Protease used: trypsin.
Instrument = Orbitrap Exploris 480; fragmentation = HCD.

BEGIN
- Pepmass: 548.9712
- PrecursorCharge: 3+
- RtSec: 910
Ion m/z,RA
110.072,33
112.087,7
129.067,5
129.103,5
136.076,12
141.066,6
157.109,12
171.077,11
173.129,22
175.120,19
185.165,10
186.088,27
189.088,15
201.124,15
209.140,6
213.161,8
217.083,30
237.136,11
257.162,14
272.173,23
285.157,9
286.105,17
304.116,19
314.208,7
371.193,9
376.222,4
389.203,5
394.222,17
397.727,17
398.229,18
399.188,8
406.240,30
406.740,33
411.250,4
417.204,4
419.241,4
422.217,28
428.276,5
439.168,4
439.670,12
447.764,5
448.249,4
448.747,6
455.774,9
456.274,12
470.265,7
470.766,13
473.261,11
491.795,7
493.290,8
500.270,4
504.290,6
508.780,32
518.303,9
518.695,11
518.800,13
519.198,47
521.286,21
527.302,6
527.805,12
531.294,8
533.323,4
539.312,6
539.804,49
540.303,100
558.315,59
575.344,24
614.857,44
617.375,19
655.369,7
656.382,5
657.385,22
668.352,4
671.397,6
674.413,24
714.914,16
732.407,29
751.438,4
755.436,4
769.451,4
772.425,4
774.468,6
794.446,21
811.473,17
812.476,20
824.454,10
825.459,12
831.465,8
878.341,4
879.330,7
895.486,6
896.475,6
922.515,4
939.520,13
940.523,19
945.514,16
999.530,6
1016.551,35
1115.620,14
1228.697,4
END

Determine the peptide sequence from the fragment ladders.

A precursor at m/z 548.9712 with charge 3+ means a neutral mass of 1643.892 Da.

y ladder (C-terminus first), start = water + proton (19.018):
y1 175.120: +156.102 = R
y? 617.375: +442.255 = a gap, left open
y? 732.407: +115.032 = D
y? 831.465: +99.058 = V
y? 945.514: +114.049 = N
y? 1016.551: +71.037 = A
y? 1115.620: +99.069 = V
y? 1228.697: +113.077 = L/I
Taking the last y ion from MH+ leaves 416.20 = a gap, left open

b ladder, read from the N-terminal end, beginning with a proton (1.007):
b2 217.083: +216.076 = a gap consistent with C + L/I, or D + T, or E + S
b3 304.116: +87.033 = S
b4 417.204: +113.088 = L/I

Result: [216.076 Da]SLLVANVD[442.255 Da]R, incomplete where a mass is shown. Mass does not tell L from I, so L stands for either.

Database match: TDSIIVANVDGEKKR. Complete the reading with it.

216.076 Da is TD, whose residues add up to 216.075.
442.255 Da is GEKK, whose residues add up to 442.254.
Whole peptide: calculated 1643.884 Da, measured 1643.892.

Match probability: 0.99
Interpreted peaks:
immonium R-NH3 112.087
y1-H2O 157.109
y1 175.120
a2 189.088
b2 217.083
int(VAN) 285.157
b3-H2O 286.105
b3 304.116
int(SII) 314.208
a4 389.203
b4-H2O 399.188
b4 417.204
y8 2+ 473.261
y9-NH3 2+ 500.270
y9 2+ 508.780
y10 2+ 558.315
y11 2+ 614.857
y5 617.375
y12 2+ 671.397
y13 2+ 714.914
y6 732.407
y14 2+ 772.425
y7 831.465
b9-H2O 895.486
b9-NH3 896.475
y8 945.514
y9-NH3 999.530
y9 1016.551
y10 1115.620
y11 1228.697